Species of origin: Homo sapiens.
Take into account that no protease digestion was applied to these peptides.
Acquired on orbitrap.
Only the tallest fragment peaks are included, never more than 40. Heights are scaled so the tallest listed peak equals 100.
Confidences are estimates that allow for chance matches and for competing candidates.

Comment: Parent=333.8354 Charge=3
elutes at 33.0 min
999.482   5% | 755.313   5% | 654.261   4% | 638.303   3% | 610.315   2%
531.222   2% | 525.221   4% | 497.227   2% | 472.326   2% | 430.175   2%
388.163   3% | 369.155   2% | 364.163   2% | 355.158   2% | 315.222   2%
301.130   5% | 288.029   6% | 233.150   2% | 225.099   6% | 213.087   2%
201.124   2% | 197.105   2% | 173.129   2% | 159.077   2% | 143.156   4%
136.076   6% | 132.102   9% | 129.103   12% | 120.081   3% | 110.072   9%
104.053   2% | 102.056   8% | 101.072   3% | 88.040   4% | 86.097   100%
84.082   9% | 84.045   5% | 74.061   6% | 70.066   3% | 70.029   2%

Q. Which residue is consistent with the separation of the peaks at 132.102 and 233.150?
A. The spacing comes out at 101.048. That corresponds to threonine (T), residue mass 101.048.

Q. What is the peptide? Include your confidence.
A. ISHYHETL
Reliability: very likely, 95%
Close rivals: -

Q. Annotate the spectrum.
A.
74.06  imm(T)
84.05  imm(E-H2O)
86.10  imm(L/I)
102.06  imm(E)
110.07  imm(H)
132.10  y1
136.08  imm(Y)
173.13  a2
197.11  internal SH-CO
201.12  b2
225.10  internal SH
233.15  y2
301.13  internal HY
388.16  internal SHY
430.18  internal YHE
525.22  internal SHYH
531.22  internal YHET
638.30  b5

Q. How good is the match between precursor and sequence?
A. Error +2.2 ppm vs. calculated m/z 333.8347.

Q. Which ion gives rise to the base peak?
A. For m/z 86.097, the assignment is imm(L/I): the immonium ion of leucine or isoleucine.

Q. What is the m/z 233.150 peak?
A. The ion y2 accounts for m/z 233.150: the last 2 residues (TL), charge 1+.